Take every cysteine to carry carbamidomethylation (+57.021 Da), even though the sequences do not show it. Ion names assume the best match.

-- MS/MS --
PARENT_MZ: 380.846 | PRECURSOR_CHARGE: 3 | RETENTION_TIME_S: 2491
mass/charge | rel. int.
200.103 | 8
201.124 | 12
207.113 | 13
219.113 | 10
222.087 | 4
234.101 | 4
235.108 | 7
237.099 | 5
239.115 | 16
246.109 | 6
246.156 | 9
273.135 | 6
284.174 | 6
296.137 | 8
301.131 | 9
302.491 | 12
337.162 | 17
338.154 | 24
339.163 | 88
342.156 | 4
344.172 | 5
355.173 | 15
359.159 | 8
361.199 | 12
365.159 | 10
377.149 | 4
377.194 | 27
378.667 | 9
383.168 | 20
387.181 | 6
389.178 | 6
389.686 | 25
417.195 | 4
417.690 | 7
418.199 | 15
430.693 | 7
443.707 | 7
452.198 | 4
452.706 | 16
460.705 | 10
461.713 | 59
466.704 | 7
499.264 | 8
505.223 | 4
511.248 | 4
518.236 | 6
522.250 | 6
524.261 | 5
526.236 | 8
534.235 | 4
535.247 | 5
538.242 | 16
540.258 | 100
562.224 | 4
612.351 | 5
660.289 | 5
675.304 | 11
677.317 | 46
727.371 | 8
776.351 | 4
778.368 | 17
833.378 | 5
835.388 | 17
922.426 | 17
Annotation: none
Leading candidate: unknown
Neutral mass: 1139.516 Da

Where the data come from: Organism of origin: Homo sapiens. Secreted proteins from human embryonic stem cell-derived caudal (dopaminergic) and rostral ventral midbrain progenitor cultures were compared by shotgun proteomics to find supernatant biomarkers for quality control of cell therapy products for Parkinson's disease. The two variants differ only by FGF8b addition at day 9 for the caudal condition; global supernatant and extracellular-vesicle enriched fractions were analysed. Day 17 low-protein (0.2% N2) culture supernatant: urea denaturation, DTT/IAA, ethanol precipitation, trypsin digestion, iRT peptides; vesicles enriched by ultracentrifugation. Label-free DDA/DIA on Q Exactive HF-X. Sample conditions: method: label-free LC-MS/MS, Q Exactive HF-X. Protein cleavage by trypsin. Fragmentation: HCD.